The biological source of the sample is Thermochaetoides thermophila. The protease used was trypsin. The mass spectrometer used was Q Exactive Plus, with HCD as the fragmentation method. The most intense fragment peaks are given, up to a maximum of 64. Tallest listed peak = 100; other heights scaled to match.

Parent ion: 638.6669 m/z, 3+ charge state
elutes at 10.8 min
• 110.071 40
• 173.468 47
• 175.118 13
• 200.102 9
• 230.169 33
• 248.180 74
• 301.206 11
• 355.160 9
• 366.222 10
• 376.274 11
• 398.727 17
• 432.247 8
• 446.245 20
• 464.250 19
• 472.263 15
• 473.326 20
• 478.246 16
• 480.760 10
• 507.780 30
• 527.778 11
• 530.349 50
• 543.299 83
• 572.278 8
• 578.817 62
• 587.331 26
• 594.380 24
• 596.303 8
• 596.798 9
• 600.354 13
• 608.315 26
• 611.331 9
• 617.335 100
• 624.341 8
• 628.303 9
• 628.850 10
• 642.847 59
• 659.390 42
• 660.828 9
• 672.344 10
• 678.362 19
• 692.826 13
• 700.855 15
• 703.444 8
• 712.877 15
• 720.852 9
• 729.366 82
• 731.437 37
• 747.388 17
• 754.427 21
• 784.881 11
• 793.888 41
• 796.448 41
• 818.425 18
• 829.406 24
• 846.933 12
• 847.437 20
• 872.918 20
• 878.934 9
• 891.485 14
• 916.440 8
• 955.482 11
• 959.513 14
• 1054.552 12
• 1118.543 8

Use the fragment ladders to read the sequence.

The precursor at m/z 638.6669 with charge 3+ has a neutral mass of 1912.979 Da.

y series, reading in from the C-terminus, initial value water plus a proton (19.018):
y1 376.274: +357.256 = K(+229.16)
y2 473.326: +97.052 = P
y3 530.349: +57.023 = G
y4 659.390: +129.041 = E
y5 796.448: +137.058 = H
y6 959.513: +163.065 = Y
Delta (MH+ - last y): 954.47 = an unassigned stretch

Stepping through the b ions from the N-terminus, beginning from a proton (1.007):
b1 301.206: +300.199 = A with the terminal +229.16
b? 600.354: +299.148 = maybe L/I + W; order not shown
b? 747.388: +147.034 = M(+15.99)
b? 818.425: +71.037 = A
b? 955.482: +137.057 = H
b? 1118.543: +163.061 = Y

That gives (+229.16)-A{299.148}M(+15.99)AHYHEGPK(+229.16); these steps do not settle the rest.

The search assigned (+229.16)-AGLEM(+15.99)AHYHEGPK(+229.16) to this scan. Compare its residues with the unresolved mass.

299.148: GLE, 299.148 by calculation
Whole peptide: calculated 1912.987 Da, measured 1912.979.

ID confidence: 99%
Annotation:
617.335 prec-CH4SO³⁺
530.349 y3
659.390 y4
796.448 y5
110.071 immonium H
230.169 intact tag
754.427 b6-CH4SO
473.326 y2
818.425 b6
747.388 b5
398.727 y5²⁺
478.246 b7²⁺
959.513 y6
891.485 b7-CH4SO
692.826 b10²⁺
600.354 b4
1054.552 b8-CH4SO
301.206 b1
376.274 y1
955.482 b7
628.303 b9²⁺
1118.543 b8